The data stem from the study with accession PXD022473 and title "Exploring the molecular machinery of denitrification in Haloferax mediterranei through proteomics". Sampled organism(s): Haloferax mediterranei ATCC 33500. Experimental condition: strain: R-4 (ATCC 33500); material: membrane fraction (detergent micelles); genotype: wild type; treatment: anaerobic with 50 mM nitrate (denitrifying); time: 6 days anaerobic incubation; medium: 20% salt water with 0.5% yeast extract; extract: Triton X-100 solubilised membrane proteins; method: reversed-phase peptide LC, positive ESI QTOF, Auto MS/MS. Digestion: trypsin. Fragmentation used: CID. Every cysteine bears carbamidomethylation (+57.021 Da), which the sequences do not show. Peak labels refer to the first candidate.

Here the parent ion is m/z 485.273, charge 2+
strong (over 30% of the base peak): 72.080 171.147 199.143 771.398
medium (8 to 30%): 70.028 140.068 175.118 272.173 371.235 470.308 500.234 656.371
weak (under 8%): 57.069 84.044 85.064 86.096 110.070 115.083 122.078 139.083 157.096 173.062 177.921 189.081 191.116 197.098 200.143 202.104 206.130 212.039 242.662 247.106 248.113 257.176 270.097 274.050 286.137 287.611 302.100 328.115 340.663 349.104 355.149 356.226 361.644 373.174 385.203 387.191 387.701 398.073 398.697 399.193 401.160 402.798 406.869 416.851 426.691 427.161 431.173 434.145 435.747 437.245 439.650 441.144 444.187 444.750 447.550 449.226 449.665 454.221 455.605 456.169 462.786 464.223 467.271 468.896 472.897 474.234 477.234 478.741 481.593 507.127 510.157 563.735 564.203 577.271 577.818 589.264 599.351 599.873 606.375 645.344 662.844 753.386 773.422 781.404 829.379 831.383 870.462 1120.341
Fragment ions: 171.147 = a2, 771.398 = y7, 72.080 = immonium V, 199.143 = b2, 656.371 = y6, 272.173 = y2, 500.234 = b5, 175.118 = y1, 470.308 = y4, 371.235 = y3, 599.351 = y5, 870.462 = y8, 753.386 = y7-H2O, 84.044 = immonium E-H2O, 286.137 = int. GEV
ID: VVDGEVVPR
Probability: 0.99
PTMs: none; Chemical formula: C42H72N12O14; Monoisotopic mass: 968.5291 Da; Backbone bonds with an ion: 8 of 8; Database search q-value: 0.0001; Species: Haloferax mediterranei; Precursor neutral mass: 968.531 Da; Stretches of unproven order: none